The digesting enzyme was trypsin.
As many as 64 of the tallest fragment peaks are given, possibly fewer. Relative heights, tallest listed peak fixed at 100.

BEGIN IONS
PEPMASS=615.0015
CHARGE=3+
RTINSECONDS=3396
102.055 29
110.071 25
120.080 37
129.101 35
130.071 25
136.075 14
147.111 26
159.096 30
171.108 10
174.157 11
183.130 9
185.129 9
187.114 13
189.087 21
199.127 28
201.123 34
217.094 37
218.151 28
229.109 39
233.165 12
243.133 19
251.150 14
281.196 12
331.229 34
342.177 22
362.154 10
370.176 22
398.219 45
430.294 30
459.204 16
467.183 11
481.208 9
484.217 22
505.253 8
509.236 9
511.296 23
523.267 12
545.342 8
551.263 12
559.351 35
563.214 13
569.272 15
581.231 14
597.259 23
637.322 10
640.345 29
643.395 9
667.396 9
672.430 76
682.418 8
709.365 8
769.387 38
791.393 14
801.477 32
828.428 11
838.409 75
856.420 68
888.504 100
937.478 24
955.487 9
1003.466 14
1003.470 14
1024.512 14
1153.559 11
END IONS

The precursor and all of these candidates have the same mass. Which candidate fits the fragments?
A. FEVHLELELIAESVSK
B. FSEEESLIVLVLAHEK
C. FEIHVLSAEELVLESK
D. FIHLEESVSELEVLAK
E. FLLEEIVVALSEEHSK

D fits best. Compare the matched b and y ions: 1 for A, 1 for B, 1 for C, 14 for D and 1 for E.

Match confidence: secure, 99%
What each peak is: 102.055 (immonium E), 110.071 (immonium H), 120.080 (immonium F), 129.101 (y1-H2O), 147.111 (y1), 185.129 (internal-LA), 201.123 (y2-NH3), 218.151 (y2), 233.165 (a2), 243.133 (internal-LE), 251.150 (internal-IH), 331.229 (y3), 398.219 (b3), 430.294 (y4), 509.236 (internal-HLEE), 511.296 (b4), 559.351 (y5), 640.345 (b5), 672.430 (y6), 769.387 (b6), 801.477 (y7), 828.428 (a7), 838.409 (b7-H2O), 856.420 (b7), 888.504 (y8), 937.478 (b8-H2O), 955.487 (b8), 1024.512 (b9-H2O), 1153.559 (b10-H2O)